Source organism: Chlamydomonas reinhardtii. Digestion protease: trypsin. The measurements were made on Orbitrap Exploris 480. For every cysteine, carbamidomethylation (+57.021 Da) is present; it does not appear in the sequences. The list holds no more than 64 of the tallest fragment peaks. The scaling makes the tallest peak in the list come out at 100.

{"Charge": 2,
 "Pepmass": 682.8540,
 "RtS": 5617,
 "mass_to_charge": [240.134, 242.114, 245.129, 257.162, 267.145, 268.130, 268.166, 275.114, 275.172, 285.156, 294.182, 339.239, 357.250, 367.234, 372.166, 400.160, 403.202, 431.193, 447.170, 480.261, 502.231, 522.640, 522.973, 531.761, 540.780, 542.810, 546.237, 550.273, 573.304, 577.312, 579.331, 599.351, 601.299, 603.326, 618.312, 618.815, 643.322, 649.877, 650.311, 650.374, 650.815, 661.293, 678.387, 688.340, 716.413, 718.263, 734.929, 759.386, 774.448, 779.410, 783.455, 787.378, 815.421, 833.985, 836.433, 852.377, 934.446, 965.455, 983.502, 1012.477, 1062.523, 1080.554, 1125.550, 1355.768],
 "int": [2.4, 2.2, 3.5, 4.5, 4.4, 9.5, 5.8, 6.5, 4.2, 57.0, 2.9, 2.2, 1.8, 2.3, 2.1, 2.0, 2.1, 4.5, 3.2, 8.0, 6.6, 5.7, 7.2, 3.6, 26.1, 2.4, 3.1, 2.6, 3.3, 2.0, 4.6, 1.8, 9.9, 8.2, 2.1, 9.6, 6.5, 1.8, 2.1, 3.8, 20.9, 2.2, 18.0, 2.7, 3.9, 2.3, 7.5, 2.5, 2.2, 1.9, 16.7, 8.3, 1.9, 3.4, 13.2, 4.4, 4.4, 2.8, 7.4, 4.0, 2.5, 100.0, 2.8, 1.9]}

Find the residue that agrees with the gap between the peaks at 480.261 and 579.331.
Peak-to-peak difference 99.070; matches valine (V), residue mass 99.068.

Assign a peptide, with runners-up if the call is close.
{"NGIPFGEAVWFK": "secure, 99%"}

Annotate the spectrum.
245.129 → internal PF
257.162 → a3
267.145 → b3-H2O
268.130 → b3-NH3
268.166 → internal GIP
285.156 → b3
294.182 → y2
431.193 → internal PFGE
480.261 → y3
502.231 → internal PFGEA
540.780 → y9 2+
579.331 → y4
601.299 → internal PFGEAV
650.374 → y5
779.410 → y6
836.433 → y7
983.502 → y8
1080.554 → y9

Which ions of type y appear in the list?
y2, y3, y4, y5, y6, y7, y8 and y9.